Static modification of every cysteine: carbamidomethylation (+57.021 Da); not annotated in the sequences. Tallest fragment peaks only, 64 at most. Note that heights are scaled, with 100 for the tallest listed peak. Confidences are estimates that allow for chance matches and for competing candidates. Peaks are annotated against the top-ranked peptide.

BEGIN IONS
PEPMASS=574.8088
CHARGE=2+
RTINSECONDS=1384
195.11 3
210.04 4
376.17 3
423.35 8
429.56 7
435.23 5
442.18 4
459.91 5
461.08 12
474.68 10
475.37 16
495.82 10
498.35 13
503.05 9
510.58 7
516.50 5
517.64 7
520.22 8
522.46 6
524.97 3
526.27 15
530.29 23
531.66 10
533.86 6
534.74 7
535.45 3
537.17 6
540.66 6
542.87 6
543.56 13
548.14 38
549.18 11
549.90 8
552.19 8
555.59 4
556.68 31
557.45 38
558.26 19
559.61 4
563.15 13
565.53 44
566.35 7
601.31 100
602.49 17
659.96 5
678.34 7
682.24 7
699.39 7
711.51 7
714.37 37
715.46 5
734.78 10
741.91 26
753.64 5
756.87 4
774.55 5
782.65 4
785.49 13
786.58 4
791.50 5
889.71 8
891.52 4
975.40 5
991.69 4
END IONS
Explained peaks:
| m/z | ion |
|---|---|
| 435.23 | b4 |
| 474.68 | y8^2 |
| 530.29 | b5-H2O |
| 548.14 | b5 |
| 549.18 | b5 M+1 |
| 565.53 | p-H2O^2 |
| 601.31 | y5 |
| 602.49 | y5 M+1 |
| 714.37 | y6 |
| 715.46 | y6 M+1 |
| 785.49 | y7 |
| 786.58 | y7 M+1 |
Proposed peptides:
1. VTYALPNQSR (confidence 99%)
Mods: none
Error: +3.9 ppm
Neutral mass: 1147.603 Da
Residues the ladder does not order: V1-T2, P6-R10

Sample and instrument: Material from Trypanosoma brucei was analysed. Sample details: material: cell lysate; treatment: affinity pull-down with TbUMSBP2 bait; extract: high-salt eluate, SDS-PAGE gel band, tryptic digest. Digestion protease: trypsin. Peptides were fragmented with CID and the spectra were recorded on LTQ Orbitrap. Expect fragment mass errors of up to 0.5 m/z.